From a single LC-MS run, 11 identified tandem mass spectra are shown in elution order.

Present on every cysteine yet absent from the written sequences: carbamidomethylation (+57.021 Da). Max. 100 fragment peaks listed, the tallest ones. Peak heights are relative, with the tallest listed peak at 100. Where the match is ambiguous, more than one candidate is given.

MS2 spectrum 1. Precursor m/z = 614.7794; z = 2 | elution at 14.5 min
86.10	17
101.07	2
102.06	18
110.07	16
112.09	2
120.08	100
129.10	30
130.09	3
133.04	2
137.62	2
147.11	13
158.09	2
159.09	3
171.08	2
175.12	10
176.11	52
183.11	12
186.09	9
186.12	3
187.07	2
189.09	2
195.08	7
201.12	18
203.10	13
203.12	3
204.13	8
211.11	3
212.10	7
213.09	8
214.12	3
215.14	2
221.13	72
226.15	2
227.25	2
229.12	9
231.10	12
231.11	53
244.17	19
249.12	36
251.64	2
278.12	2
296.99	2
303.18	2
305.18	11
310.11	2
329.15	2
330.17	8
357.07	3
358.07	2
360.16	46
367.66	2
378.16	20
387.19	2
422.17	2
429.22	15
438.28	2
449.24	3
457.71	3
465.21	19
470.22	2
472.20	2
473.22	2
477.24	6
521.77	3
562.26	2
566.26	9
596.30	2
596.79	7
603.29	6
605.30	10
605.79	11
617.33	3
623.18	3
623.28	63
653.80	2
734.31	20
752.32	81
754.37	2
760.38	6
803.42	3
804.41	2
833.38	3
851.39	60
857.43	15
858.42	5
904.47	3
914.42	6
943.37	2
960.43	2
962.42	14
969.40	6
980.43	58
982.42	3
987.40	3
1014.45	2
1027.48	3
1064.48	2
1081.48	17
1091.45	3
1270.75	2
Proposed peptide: FTEVEGTCTGK (0.99)
Chemical formula: C51H81N13O20S | Calculated mass: 1227.5442 Da | Error: +0.1 ppm | Explained intensity: 72% | Source protein: DNA-directed RNA polymerase II subunit RPB7 (POLR2G, P62487) | Protein positions: 31-41
Labelled peaks: 102.06 -> E immonium; 120.08 -> F immonium; 129.10 -> y1-H2O; 130.09 -> y1-NH3; 133.04 -> C(cam) immonium; 147.11 -> y1; 186.12 -> y2-H2O; 187.07 -> internal EG; 201.12 -> internal EV-CO; 203.10 -> internal TE-CO; 204.13 -> y2; 211.11 -> internal EV-H2O; 213.09 -> internal TE-H2O; 221.13 -> a2; 229.12 -> internal EV; 231.10 -> internal TE; 231.11 -> b2-H2O; 249.12 -> b2; 305.18 -> y3; 330.17 -> internal TEV; 360.16 -> b3-H2O; 367.66 -> y7-H2O 2+; 378.16 -> b3; 387.19 -> internal VEGT; 449.24 -> a4; 465.21 -> y4; 477.24 -> b4; 566.26 -> y5; 623.28 -> y6; 734.31 -> y7-H2O; 752.32 -> y7; 833.38 -> y8-H2O; 851.39 -> y8; 962.42 -> y9-H2O; 980.43 -> y9; 1081.48 -> y10

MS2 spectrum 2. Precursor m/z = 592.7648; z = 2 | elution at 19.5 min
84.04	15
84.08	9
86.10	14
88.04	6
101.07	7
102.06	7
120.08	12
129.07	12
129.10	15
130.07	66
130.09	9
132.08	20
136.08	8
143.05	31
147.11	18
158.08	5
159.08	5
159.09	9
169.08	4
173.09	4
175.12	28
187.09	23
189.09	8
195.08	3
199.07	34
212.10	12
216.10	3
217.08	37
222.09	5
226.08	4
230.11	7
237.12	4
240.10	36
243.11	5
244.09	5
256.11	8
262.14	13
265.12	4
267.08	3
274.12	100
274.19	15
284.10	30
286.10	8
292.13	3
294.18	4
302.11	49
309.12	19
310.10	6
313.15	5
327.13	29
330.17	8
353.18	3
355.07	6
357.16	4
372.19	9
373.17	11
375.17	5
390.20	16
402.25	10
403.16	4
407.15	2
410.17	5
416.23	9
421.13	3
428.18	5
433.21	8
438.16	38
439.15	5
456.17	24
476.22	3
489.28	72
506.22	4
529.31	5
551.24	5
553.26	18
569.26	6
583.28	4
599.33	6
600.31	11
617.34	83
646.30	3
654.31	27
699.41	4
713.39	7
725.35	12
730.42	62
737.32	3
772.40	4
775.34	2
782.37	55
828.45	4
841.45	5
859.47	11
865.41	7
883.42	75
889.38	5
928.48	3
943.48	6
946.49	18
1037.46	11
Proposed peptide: DWTGATYQDK (0.99)
Chemical formula: C52H73N13O19 | Calculated mass: 1183.5146 Da | Error: +0.4 ppm | Explained intensity: 37% | Source protein: Eukaryotic translation initiation factor 3 subunit D (EIF3D, O15371) | Protein positions: 44-53
Labelled peaks: 84.04 -> Q-NH3 immonium; 84.08 -> K-NH3 immonium; 88.04 -> a1; 101.07 -> Q immonium; 129.10 -> y1-H2O; 130.09 -> y1-NH3; 136.08 -> Y immonium; 147.11 -> y1; 159.09 -> W immonium; 212.10 -> internal TGA-H2O; 230.11 -> internal TGA; 262.14 -> y2; 274.12 -> a2; 284.10 -> b2-H2O; 302.11 -> b2; 372.19 -> y3-H2O; 373.17 -> y3-NH3; 375.17 -> a3; 390.20 -> y3; 403.16 -> b3; 407.15 -> internal YQD; 433.21 -> y8-H2O 2+; 553.26 -> y4; 654.31 -> y5; 725.35 -> y6; 782.37 -> y7; 865.41 -> y8-H2O; 883.42 -> y8

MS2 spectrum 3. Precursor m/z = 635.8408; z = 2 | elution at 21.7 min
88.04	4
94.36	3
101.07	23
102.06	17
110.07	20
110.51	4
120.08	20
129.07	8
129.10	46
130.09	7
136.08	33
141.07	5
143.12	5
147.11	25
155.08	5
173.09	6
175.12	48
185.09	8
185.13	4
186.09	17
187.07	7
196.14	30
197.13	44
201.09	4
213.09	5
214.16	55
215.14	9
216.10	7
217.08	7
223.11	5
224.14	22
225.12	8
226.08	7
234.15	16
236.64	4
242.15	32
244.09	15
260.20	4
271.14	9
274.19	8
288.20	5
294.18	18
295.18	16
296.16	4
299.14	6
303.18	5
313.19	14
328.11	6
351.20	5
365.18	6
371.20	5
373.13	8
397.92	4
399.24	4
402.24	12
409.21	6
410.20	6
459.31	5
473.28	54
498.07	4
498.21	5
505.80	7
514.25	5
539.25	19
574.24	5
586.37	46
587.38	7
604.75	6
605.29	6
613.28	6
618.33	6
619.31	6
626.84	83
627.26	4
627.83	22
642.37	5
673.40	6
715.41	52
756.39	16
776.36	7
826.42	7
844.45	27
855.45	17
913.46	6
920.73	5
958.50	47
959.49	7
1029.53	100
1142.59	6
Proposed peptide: QLANEEIAQVR (0.99)
Chemical formula: C53H91N17O19 | Calculated mass: 1269.6677 Da | Error: -0.5 ppm | Explained intensity: 56% | Source protein: Transforming acidic coiled-coil-containing protein 3 (TACC3, Q9Y6A5) | Protein positions: 776-786
Labelled peaks: 101.07 -> a1; 102.06 -> E immonium; 175.12 -> y1; 185.13 -> internal LA; 186.09 -> internal AN; 214.16 -> a2; 216.10 -> internal NE-CO; 224.14 -> b2-H2O; 225.12 -> b2-NH3; 226.08 -> internal NE-H2O; 242.15 -> b2; 244.09 -> internal NE; 274.19 -> y2; 295.18 -> b3-H2O; 296.16 -> b3-NH3; 313.19 -> b3; 373.13 -> internal NEE; 402.24 -> y3; 409.21 -> b4-H2O; 410.20 -> b4-NH3; 473.28 -> y4; 539.25 -> b5-NH3; 586.37 -> y5; 626.84 -> parent-H2O 2+; 715.41 -> y6; 844.45 -> y7; 958.50 -> y8; 1029.53 -> y9

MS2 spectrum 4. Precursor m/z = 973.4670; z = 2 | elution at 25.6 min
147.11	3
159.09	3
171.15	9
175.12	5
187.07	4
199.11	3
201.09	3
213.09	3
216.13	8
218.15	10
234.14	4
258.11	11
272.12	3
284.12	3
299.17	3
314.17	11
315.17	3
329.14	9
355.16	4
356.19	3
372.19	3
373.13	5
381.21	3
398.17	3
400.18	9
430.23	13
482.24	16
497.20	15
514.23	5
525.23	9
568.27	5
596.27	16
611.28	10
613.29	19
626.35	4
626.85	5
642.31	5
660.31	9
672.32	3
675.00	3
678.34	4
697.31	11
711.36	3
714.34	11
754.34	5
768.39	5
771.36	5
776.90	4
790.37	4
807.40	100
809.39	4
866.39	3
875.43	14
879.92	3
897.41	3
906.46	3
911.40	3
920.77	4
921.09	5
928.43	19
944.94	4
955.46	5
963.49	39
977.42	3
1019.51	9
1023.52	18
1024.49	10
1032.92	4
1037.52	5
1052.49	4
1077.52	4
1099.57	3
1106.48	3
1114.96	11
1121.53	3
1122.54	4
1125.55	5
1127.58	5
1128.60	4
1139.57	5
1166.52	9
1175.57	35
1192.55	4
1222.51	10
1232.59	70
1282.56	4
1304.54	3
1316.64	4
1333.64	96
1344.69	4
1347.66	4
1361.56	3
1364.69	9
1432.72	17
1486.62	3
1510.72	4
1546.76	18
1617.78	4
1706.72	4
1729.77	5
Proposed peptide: GAEAANVTGPDGVPVEGSRY (0.99)
Chemical formula: C82H128N24O31 | Calculated mass: 1944.9177 Da | Error: +0.9 ppm | Explained intensity: 59% | Source protein: Y-box-binding protein 3 (YBX3, P16989) | Protein positions: 151-170
Labelled peaks: 187.07 -> internal EG; 201.09 -> internal AE; 213.09 -> internal PD; 258.11 -> b3; 272.12 -> internal AEA; 329.14 -> b4; 356.19 -> internal AANV; 372.19 -> a5; 400.18 -> b5; 482.24 -> y4; 497.20 -> b6-NH3; 514.23 -> b6; 596.27 -> b7-NH3; 611.28 -> y5; 613.29 -> b7; 697.31 -> b8-NH3; 714.34 -> b8; 754.34 -> b9-NH3; 771.36 -> b9; 790.37 -> y7-NH3; 807.40 -> y7; 809.39 -> y16 2+; 906.46 -> y8; 963.49 -> y9; 1121.53 -> b13-H2O; 1175.57 -> y11; 1232.59 -> y12; 1333.64 -> y13; 1432.72 -> y14; 1546.76 -> y15; 1617.78 -> y16

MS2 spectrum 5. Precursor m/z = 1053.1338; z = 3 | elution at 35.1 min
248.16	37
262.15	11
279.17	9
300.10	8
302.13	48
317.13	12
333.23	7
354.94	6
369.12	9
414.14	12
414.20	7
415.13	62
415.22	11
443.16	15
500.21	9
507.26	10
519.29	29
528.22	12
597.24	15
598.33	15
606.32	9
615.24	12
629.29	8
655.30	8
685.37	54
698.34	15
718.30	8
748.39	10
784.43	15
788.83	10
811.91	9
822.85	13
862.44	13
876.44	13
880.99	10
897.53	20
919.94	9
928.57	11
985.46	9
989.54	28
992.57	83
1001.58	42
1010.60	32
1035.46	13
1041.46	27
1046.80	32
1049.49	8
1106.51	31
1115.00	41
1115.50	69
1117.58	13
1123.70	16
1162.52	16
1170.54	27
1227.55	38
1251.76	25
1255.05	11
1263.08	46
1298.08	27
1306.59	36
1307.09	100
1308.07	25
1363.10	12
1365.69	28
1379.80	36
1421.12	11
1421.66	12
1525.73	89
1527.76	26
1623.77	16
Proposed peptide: QGMDLSANQDEETDQETFQLEIDRDTK as its M+1 isotope (0.90)
Chemical formula: C128H202N36O55S | Calculated mass: 3155.3837 Da | Explained intensity: 39% | Source protein: Fascin (FSCN1, Q16658) | Protein positions: 277-303
Labelled peaks: 248.16 -> y2; 300.10 -> b3-NH3; 317.13 -> b3; 414.14 -> b4-H2O; 415.13 -> b4-NH3; 519.29 -> y4; 528.22 -> b5-NH3; 615.24 -> b6-NH3; 811.91 -> y13 2+; 876.44 -> y7; 919.94 -> y15 2+; 989.54 -> y8; 1046.80 -> parent-H2O 3+; 1106.51 -> y18 2+; 1117.58 -> y9; 1170.54 -> y19 2+; 1227.55 -> y20 2+; 1263.08 -> y21 2+; 1298.08 -> y22-NH3 2+; 1306.59 -> y22 2+; 1307.09 -> y22 2+ isotope; 1363.10 -> y23 2+; 1365.69 -> y11

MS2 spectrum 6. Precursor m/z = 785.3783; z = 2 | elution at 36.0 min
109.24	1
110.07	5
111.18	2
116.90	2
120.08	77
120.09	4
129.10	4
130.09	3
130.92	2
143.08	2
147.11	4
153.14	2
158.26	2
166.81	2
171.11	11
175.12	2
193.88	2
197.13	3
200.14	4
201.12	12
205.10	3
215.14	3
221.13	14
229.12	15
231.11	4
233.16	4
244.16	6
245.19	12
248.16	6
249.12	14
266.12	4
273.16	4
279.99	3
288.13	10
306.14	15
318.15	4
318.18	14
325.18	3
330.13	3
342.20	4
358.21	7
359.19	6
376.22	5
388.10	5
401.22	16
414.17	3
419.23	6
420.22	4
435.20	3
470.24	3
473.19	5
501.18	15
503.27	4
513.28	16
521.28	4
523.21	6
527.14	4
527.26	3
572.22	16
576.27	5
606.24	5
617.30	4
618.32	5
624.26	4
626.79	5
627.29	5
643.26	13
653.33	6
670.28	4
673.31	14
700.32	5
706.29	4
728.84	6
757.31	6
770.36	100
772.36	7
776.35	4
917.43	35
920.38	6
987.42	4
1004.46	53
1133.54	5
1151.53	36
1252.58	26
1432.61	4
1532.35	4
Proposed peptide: LGFTFSFPCHQTK (0.99)
Chemical formula: C73H104N18O19S | Calculated mass: 1568.7446 Da | Error: -1.6 ppm | Explained intensity: 70% | Source protein: Hexokinase-2 (HK2, P52789) | Protein positions: 150-162
Labelled peaks: 110.07 -> H immonium; 120.08 -> F immonium; 129.10 -> y1-H2O; 130.09 -> y1-NH3; 147.11 -> y1; 171.11 -> b2; 205.10 -> internal GF; 221.13 -> internal FT-CO; 231.11 -> internal FT-H2O; 248.16 -> y2; 249.12 -> internal FT; 266.12 -> internal HQ; 288.13 -> internal GFT-H2O; 306.14 -> internal GFT; 318.18 -> b3; 358.21 -> y3-H2O; 359.19 -> y3-NH3; 376.22 -> y3; 401.22 -> b4-H2O; 419.23 -> b4; 513.28 -> y4; 523.21 -> internal PCHQ; 576.27 -> y9 2+; 624.26 -> internal PCHQT; 626.79 -> y10 2+; 627.29 -> y10 2+ isotope; 653.33 -> b6; 673.31 -> y5; 700.32 -> y11 2+; 728.84 -> y12 2+; 770.36 -> y6; 917.43 -> y7; 987.42 -> y8-NH3; 1004.46 -> y8; 1133.54 -> y9-H2O; 1151.53 -> y9; 1252.58 -> y10

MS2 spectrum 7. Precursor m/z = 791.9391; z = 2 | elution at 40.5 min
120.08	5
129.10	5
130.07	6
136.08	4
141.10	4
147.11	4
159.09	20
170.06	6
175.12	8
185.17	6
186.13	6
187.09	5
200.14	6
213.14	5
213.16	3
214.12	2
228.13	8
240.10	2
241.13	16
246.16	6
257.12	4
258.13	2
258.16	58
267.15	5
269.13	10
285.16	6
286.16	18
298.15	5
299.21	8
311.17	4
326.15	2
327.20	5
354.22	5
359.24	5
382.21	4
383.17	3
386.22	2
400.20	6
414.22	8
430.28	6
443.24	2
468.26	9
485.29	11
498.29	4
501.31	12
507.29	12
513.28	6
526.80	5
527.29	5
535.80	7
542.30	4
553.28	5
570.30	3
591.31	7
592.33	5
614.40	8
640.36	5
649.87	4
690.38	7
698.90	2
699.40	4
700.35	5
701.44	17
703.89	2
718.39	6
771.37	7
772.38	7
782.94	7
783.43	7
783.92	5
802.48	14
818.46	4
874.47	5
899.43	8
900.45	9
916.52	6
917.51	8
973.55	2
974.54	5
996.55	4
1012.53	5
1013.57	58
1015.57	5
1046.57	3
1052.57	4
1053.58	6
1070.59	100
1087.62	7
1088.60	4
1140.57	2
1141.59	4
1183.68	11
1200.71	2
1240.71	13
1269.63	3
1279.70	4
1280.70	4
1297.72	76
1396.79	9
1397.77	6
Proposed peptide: WVGGLGPNTSLAALAR (0.99)
Chemical formula: C71H115N21O20 | Calculated mass: 1581.8627 Da | Error: +0.6 ppm | Explained intensity: 63% | Source protein: Putative RNA-binding protein 15B (RBM15B, Q8NDT2) | Protein positions: 421-436
Labelled peaks: 159.09 -> W immonium; 175.12 -> y1; 214.12 -> internal VGG; 228.13 -> internal GGL; 246.16 -> y2; 258.16 -> a2; 285.16 -> internal GGLG; 286.16 -> b2; 327.20 -> internal VGGL; 359.24 -> y3; 382.21 -> internal LGPN; 400.20 -> b4; 430.28 -> y4; 485.29 -> a5; 498.29 -> y10-H2O 2+; 501.31 -> y5; 507.29 -> y10 2+; 513.28 -> b5; 526.80 -> y11-H2O 2+; 527.29 -> y11-NH3 2+; 535.80 -> y11 2+; 542.30 -> a6; 570.30 -> b6; 614.40 -> y6; 640.36 -> y14-H2O 2+; 690.38 -> y15-NH3 2+; 698.90 -> y15 2+; 783.43 -> parent-NH3 2+; 802.48 -> y8; 916.52 -> y9; 996.55 -> y10-NH3; 1013.57 -> y10; 1070.59 -> y11; 1183.68 -> y12; 1240.71 -> y13; 1279.70 -> y14-H2O; 1280.70 -> y14-NH3; 1297.72 -> y14; 1396.79 -> y15

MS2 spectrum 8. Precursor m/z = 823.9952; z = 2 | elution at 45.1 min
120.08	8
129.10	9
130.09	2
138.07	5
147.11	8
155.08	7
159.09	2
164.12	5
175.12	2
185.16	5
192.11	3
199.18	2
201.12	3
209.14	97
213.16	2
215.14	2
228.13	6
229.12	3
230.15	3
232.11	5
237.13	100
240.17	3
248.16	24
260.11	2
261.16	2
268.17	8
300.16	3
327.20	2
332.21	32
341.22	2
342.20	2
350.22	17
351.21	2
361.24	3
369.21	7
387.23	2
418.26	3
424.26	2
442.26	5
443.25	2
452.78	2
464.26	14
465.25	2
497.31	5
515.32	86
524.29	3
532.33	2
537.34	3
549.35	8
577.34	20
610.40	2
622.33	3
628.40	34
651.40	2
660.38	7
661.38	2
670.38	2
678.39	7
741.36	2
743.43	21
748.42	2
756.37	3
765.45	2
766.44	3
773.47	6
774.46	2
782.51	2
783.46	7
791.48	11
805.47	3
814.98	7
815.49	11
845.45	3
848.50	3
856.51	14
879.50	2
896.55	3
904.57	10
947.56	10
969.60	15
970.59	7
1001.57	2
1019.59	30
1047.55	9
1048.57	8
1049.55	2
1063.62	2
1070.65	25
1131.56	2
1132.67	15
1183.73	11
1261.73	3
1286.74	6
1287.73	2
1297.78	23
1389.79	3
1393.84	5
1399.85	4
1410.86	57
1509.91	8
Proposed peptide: HVLNLTLIDLPGITK (0.99)
Chemical formula: C76H131N19O21 | Calculated mass: 1645.9767 Da | Error: -0.5 ppm | Explained intensity: 85%
Labelled peaks: 129.10 -> y1-H2O; 130.09 -> y1-NH3; 147.11 -> y1; 155.08 -> internal PG; 185.16 -> internal VL-CO; 201.12 -> internal ID-CO; 209.14 -> a2; 213.16 -> internal VL; 215.14 -> internal LT; 228.13 -> internal LN; 229.12 -> internal ID; 230.15 -> y2-H2O; 237.13 -> b2; 248.16 -> y2; 268.17 -> internal LPG; 327.20 -> internal VLN; 332.21 -> b3-H2O; 341.22 -> internal LNL; 342.20 -> internal LID; 350.22 -> b3; 361.24 -> y3; 369.21 -> internal PGIT; 387.23 -> b7-H2O 2+; 418.26 -> y4; 442.26 -> internal LNLT; 443.25 -> internal TLID; 452.78 -> b8 2+; 464.26 -> b4; 497.31 -> y5-H2O; 515.32 -> y5; 549.35 -> a5; 577.34 -> b5; 610.40 -> y6-H2O; 628.40 -> y6; 660.38 -> b6-H2O; 678.39 -> b6; 743.43 -> y7; 773.47 -> b7-H2O; 774.46 -> b7-NH3; 791.48 -> b7; 814.98 -> parent-H2O 2+; 815.49 -> parent-NH3 2+; 856.51 -> y8; 904.57 -> b8; 969.60 -> y9; 1001.57 -> b9-H2O; 1019.59 -> b9; 1070.65 -> y10; 1132.67 -> b10; 1183.73 -> y11; 1286.74 -> b12; 1297.78 -> y12; 1393.84 -> y13-NH3; 1410.86 -> y13; 1509.91 -> y14

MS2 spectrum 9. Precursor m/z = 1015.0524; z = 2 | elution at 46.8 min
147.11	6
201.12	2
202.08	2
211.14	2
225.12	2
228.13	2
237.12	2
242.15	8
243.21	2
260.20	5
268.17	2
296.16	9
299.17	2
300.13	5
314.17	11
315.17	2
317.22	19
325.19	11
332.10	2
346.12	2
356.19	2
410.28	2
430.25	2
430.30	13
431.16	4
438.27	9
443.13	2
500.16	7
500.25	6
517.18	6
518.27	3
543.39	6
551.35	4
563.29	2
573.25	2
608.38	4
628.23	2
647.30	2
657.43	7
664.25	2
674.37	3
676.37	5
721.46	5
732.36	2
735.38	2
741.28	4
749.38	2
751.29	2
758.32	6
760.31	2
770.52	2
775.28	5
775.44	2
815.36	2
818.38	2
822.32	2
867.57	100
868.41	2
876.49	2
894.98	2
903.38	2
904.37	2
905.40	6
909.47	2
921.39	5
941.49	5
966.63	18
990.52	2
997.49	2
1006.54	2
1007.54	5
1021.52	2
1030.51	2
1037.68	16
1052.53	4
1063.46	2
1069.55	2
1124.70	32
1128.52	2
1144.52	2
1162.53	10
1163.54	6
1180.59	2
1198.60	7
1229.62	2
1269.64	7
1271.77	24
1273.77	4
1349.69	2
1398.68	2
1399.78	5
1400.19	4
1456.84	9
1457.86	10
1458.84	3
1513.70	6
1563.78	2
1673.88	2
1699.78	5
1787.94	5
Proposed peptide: LQGGGCGQFSAVPLNLIGLK (0.99)
Chemical formula: C90H149N25O26S | Calculated mass: 2028.0826 Da | Error: +3.8 ppm | Explained intensity: 63% | Source protein: Phosphoserine aminotransferase (PSAT1, Q9Y617) | Protein positions: 75-94
Labelled peaks: 147.11 -> y1; 211.14 -> internal PL; 225.12 -> b2-NH3; 228.13 -> internal LN; 242.15 -> b2; 260.20 -> y2; 268.17 -> internal AVP; 299.17 -> b3; 300.13 -> internal QGGG; 317.22 -> y3; 325.19 -> internal PLN; 332.10 -> internal GGGC; 346.12 -> internal CGQ; 356.19 -> b4; 430.30 -> y4; 438.27 -> internal PLNL; 543.39 -> y5; 551.35 -> internal PLNLI; 573.25 -> b6; 608.38 -> internal PLNLIG; 657.43 -> y6; 741.28 -> b8-NH3; 758.32 -> b8; 770.52 -> y7; 867.57 -> y8; 905.40 -> b9; 966.63 -> y9; 1006.54 -> parent-NH3 2+; 1037.68 -> y10; 1063.46 -> b11; 1124.70 -> y11; 1144.52 -> b12-H2O; 1162.53 -> b12; 1271.77 -> y12; 1456.84 -> y14; 1673.88 -> y16; 1787.94 -> y18

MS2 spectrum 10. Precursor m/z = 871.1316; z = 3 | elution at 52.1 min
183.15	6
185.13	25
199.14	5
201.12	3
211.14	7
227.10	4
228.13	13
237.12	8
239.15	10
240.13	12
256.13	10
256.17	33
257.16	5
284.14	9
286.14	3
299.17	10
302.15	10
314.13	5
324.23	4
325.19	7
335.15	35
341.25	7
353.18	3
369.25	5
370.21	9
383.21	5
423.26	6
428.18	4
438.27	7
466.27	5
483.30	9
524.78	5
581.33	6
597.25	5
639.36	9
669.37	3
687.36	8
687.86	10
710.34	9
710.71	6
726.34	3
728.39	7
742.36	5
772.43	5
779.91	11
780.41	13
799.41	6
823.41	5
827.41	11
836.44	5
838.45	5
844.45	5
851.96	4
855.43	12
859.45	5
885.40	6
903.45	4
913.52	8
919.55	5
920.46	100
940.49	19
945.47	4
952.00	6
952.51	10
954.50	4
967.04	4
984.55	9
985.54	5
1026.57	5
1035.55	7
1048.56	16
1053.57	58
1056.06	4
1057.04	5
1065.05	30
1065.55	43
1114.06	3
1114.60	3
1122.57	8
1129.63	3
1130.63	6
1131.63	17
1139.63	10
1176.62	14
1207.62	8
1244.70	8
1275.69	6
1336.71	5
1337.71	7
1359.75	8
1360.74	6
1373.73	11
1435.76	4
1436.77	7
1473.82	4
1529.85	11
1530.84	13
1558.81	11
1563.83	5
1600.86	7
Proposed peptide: VVGEGTHFLIPWVQKPIIFDCR (0.99)
Chemical formula: C123H187N31O30S | Calculated mass: 2610.3781 Da | Error: -2.0 ppm | Explained intensity: 43% | Source protein: Prohibitin 1 (PHB1, P35232) | Protein positions: 49-70
Labelled peaks: 199.14 -> b2; 256.17 -> b3; 286.14 -> internal VGE; 324.23 -> internal LIP; 335.15 -> y2; 383.21 -> internal PWV; 524.78 -> y8 2+; 597.25 -> y4; 639.36 -> internal PWVQK; 710.34 -> y5; 779.91 -> y12 2+; 780.41 -> y12 2+ isotope; 799.41 -> a8; 823.41 -> y6; 827.41 -> b8; 920.46 -> y7; 940.49 -> b9; 1035.55 -> b10-H2O; 1048.56 -> y8; 1053.57 -> b10; 1176.62 -> y9; 1275.69 -> y10; 1336.71 -> b12; 1337.71 -> b12 isotope; 1435.76 -> b13; 1436.77 -> b13 isotope; 1558.81 -> y12; 1563.83 -> b14

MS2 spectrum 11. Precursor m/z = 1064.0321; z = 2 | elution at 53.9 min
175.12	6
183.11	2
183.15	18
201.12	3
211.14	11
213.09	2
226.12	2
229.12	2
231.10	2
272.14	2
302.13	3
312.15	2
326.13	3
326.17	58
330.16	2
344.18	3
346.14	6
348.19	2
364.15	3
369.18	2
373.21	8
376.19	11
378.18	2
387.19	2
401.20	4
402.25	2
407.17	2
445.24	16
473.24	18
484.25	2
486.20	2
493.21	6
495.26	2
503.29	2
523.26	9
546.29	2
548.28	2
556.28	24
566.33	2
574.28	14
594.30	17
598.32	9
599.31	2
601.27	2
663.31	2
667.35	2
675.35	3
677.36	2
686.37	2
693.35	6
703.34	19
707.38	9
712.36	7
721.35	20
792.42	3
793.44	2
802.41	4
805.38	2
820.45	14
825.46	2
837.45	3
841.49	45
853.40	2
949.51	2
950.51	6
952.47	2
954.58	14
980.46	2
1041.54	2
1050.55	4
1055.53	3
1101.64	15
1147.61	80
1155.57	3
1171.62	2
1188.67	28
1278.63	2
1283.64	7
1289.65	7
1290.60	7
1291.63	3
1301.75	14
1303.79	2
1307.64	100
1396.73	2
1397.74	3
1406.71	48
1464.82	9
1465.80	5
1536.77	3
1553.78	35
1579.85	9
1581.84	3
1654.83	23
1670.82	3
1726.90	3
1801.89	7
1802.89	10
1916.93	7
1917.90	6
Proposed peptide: PLDFTFVCPTEIIAFSNR (0.99)
Chemical formula: C98H147N23O28S | Calculated mass: 2126.0507 Da | Error: -0.5 ppm | Explained intensity: 66% | Source protein: Peroxiredoxin-2 (PRDX2, P32119) | Protein positions: 44-61
Labelled peaks: 175.12 -> y1; 183.15 -> a2; 201.12 -> internal LD-CO; 211.14 -> b2; 213.09 -> internal TE-H2O; 229.12 -> internal LD; 231.10 -> internal TE; 272.14 -> y2-NH3; 326.17 -> b3; 344.18 -> internal TEI; 346.14 -> internal DFT-H2O; 348.19 -> internal TFV; 364.15 -> internal DFT; 376.19 -> y3; 407.17 -> internal FVC; 445.24 -> a4; 473.24 -> b4; 495.26 -> internal FTFV; 523.26 -> y4; 546.29 -> a5; 556.28 -> b5-H2O; 574.28 -> b5; 594.30 -> y5; 703.34 -> b6-H2O; 707.38 -> y6; 721.35 -> b6; 802.41 -> b7-H2O; 949.51 -> y8; 980.46 -> b8; 1050.55 -> y9; 1147.61 -> y10; 1290.60 -> y11-NH3; 1307.64 -> y11; 1406.71 -> y12; 1553.78 -> y13; 1654.83 -> y14; 1801.89 -> y15; 1802.89 -> y15 isotope; 1916.93 -> y16

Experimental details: Species sampled: Homo sapiens. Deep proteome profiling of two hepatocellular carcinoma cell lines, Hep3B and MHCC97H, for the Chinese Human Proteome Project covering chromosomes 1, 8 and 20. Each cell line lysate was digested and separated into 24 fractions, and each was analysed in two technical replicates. Experimental condition: run type: fraction series; strain: Hep3B; material: cells; health: hepatocellular carcinoma; method: Q Exactive, data-dependent LC-MS/MS; fraction: fraction 19. Method used for fragmentation: HCD.